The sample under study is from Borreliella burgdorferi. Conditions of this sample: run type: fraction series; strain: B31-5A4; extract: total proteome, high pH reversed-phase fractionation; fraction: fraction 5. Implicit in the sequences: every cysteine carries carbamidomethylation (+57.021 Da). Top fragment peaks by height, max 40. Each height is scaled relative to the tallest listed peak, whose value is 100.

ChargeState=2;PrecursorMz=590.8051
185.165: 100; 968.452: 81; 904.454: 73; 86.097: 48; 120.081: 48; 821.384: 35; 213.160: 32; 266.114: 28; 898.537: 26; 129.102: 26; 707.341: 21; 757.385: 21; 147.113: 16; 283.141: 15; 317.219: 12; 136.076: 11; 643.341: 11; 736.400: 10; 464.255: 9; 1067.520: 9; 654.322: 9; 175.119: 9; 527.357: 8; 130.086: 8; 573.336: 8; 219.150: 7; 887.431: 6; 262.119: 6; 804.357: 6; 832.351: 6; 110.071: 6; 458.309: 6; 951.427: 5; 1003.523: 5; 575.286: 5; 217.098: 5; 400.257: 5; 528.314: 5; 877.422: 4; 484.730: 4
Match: LVFNDQM(ox)GLK
Certainty: secure, 99%
Formula: C52H85N13O16S
Monoisotopic mass: 1179.5958 Da
Mass error: -0.1 ppm
Intensity explained: 78%
Backbone bonds with an ion: 7 of 9
Labelled peaks:
  86.10 Imm-L/I
  120.08 Imm-F
  129.10 y1-H2O
  130.09 y1-NH3
  147.11 y1
  185.17 a2
  213.16 b2
  262.12 internal FN
  317.22 y3
  400.26 y4-CH4SO
  464.26 y4
  484.73 y8++
  528.31 y5-CH4SO
  575.29 y5-NH3
  643.34 y6-CH4SO
  707.34 y6
  757.39 y7-CH4SO
  804.36 y7-NH3
  821.38 y7
  904.45 y8-CH4SO
  951.43 y8-NH3
  968.45 y8
  1003.52 y9-CH4SO
  1067.52 y9